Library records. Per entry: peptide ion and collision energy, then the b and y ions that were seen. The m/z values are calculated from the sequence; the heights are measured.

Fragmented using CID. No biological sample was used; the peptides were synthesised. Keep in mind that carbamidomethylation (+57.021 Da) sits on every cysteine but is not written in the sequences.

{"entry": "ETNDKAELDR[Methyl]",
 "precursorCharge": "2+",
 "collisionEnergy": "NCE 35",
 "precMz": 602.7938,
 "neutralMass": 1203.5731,
 "peaks": {"189.135": [22, "y1"], "231.098": [2, "b2"], "304.162": [8, "y2"], "309.166": [4, "y5^2"], "373.214": [23, "y6^2"], "417.246": [33, "y3"], "430.727": [7, "y7^2"], "451.217": [1, "b8^2"], "460.167": [10, "b4"], "487.749": [39, "y8^2"], "508.730": [3, "b9^2"], "538.273": [68, "y9^2"], "546.288": [59, "y4"], "588.262": [7, "b5"], "617.325": [100, "y5"], "659.299": [5, "b6"], "745.420": [50, "y6"], "788.342": [9, "b7"], "860.447": [15, "y7"], "901.426": [4, "b8"], "974.490": [10, "y8"], "1016.453": [28, "b9"]}}

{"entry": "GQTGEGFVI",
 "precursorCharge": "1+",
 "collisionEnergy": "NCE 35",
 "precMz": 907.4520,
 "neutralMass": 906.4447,
 "peaks": {"473.199": [5, "b5"], "530.221": [4, "b6"], "621.324": [9, "y6"], "677.289": [29, "b7"], "722.372": [31, "y7"], "776.357": [100, "b8"]}}

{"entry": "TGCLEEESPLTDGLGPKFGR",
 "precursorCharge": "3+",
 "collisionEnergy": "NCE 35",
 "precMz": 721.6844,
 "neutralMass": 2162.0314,
 "peaks": {"319.107": [11, "b3"], "331.193": [2, "y6^2"], "379.209": [2, "y3"], "416.245": [4, "y8^2"], "432.191": [7, "b4"], "473.759": [2, "y9^2"], "507.304": [2, "y4"], "524.283": [5, "y10^2"], "561.234": [10, "b5"], "580.825": [3, "y11^2"], "604.357": [3, "y5"], "629.351": [42, "y12^2"], "661.378": [6, "y6"], "672.867": [61, "y13^2"], "690.276": [13, "b6"], "737.388": [36, "y14^2"], "774.462": [2, "y7"], "801.910": [83, "y15^2"], "819.319": [5, "b7"], "831.484": [7, "y8"], "866.431": [100, "y16^2"], "906.351": [4, "b8"], "922.973": [79, "y17^2"], "946.510": [1, "y9"], "966.456": [2, "b18^2"], "994.967": [2, "b19^2"], "1003.404": [9, "b9"], "1031.499": [2, "y19^2"]}}

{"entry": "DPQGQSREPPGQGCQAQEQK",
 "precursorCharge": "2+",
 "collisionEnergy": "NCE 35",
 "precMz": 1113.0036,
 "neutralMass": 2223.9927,
 "peaks": {"603.310": [2, "y5"], "898.401": [5, "b8"], "942.935": [6, "y17^2"], "948.420": [2, "y8"], "1006.964": [3, "y18^2"], "1039.951": [1, "b19^2"], "1055.490": [100, "y19^2"], "1133.500": [1, "y10"], "1277.587": [1, "b12"], "1327.606": [10, "y12"]}}

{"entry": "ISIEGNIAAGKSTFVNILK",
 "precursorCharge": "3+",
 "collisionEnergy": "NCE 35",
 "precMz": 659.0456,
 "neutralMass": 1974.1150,
 "peaks": {"201.123": [6, "b2"], "244.166": [1, "y4^2"], "260.197": [3, "y2"], "314.207": [2, "b3"], "367.234": [1, "y6^2"], "373.281": [1, "y3"], "417.758": [3, "y7^2"], "443.250": [11, "b4"], "461.274": [2, "y8^2"], "487.324": [8, "y4"], "500.271": [5, "b5"], "525.321": [1, "y9^2"], "527.798": [6, "b11^2"], "553.832": [8, "y10^2"], "571.314": [5, "b12^2"], "586.392": [20, "y5"], "589.351": [5, "y11^2"], "614.314": [4, "b6"], "621.838": [7, "b13^2"], "681.411": [29, "y13^2"], "695.372": [2, "b14^2"], "727.398": [3, "b7"], "733.461": [19, "y6"], "738.433": [15, "y14^2"], "744.906": [2, "b15^2"], "766.943": [62, "y15^2"], "801.928": [3, "b16^2"], "831.465": [50, "y16^2"], "834.508": [12, "y7"], "858.470": [6, "b17^2"], "869.473": [5, "b9"], "888.007": [100, "y17^2"], "915.012": [5, "b18^2"], "921.540": [20, "y8"], "931.523": [95, "y18^2"], "1054.589": [2, "b11"]}}

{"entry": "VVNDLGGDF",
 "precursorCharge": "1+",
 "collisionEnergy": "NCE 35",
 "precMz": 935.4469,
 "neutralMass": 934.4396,
 "peaks": {"428.214": [5, "b4"], "508.240": [8, "y5"], "541.298": [24, "b5"], "598.320": [13, "b6"], "623.267": [6, "y6"], "655.341": [11, "b7"], "737.310": [31, "y7"], "770.368": [100, "b8"], "836.378": [2, "y8"]}}